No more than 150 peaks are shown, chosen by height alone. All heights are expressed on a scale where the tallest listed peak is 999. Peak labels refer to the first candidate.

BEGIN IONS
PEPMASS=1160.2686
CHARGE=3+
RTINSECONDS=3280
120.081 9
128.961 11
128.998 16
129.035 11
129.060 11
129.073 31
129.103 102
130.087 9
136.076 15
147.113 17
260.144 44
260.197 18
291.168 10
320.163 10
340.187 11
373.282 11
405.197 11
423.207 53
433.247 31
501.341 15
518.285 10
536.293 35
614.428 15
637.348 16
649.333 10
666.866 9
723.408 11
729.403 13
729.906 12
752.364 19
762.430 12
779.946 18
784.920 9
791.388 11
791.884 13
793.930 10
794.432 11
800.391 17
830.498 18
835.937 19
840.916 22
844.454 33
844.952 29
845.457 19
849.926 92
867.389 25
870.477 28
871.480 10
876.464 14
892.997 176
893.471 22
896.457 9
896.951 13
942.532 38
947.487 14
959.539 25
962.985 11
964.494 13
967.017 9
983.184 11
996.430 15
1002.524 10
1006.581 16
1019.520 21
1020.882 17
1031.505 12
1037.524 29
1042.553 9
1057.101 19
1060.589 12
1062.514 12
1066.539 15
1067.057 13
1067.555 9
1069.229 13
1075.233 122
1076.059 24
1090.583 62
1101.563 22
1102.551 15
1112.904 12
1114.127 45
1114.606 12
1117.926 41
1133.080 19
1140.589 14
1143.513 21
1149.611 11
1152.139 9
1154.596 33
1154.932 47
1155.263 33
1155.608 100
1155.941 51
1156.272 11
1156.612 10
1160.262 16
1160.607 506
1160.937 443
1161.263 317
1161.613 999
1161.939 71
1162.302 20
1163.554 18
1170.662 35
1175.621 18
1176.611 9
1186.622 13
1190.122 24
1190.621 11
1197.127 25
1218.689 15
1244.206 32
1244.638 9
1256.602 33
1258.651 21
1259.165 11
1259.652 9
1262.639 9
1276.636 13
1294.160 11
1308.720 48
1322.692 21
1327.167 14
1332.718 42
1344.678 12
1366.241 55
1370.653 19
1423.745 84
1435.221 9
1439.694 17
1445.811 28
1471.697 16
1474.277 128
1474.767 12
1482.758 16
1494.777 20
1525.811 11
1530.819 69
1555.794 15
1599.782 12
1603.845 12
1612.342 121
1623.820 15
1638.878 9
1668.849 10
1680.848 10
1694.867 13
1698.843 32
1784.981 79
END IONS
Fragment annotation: y1 (147.113), y3 (291.168), y6 (518.285), y7 (649.333), y8 (762.430), y9 (893.471), y10 (964.494), y11 (1101.563), y16 (1694.867), y17++ (896.457), b7 (870.477), b10 (1258.651), b12++ (729.403), b13++ (793.930), b14++ (844.454), b18++ (1066.539), y1-H2O (129.103), y1-NH3 (130.087), y10-NH3 (947.487), y21-NH3++ (1102.551), b2-NH3++ (120.081), b13-H2O++ (784.920), b14-NH3++ (835.937), precursor-NH3+++ (1154.596), precursor+++ (1160.262), b12++ iso1 (729.906), b13++ iso1 (794.432), b14++ iso1 (844.952), b14++ iso2 (845.457), b7 iso1 (871.480), y17++ iso1 (896.951), precursor-NH3+++ iso1 (1154.932), precursor-NH3+++ iso2 (1155.263), precursor-NH3+++ iso3 (1155.608), b10 iso1 (1259.652)
Hits:
  VRMEQIIKEMAKETPFAEFVHAMLMGGLGSK [0.90]
Molecular formula: C154H252N40O43S4
Calculated monoisotopic mass: 3477.7645 Da
Precursor mass error: +5.6 ppm
Explained intensity: 13%
Bonds covered: 15 of 30
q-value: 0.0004
Protein's organism: Methanococcus maripaludis
Order taken from the database: V1-I7, K8-M10, A11-K12, F16-E18, F19-V20, G26-L28, G29-S30

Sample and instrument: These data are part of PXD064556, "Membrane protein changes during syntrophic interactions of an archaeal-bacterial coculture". Organisms in this study: Nitratidesulfovibrio vulgaris str. Hildenborough and Methanococcus maripaludis S2. Sample conditions: treatment: monoculture; material: whole cells; medium: CCMA medium, anaerobic, 37 °C; time: stationary phase. Proteolytic enzyme: trypsin. The peptide ions were fragmented by HCD; the mass spectrometer was Orbitrap Exploris 480.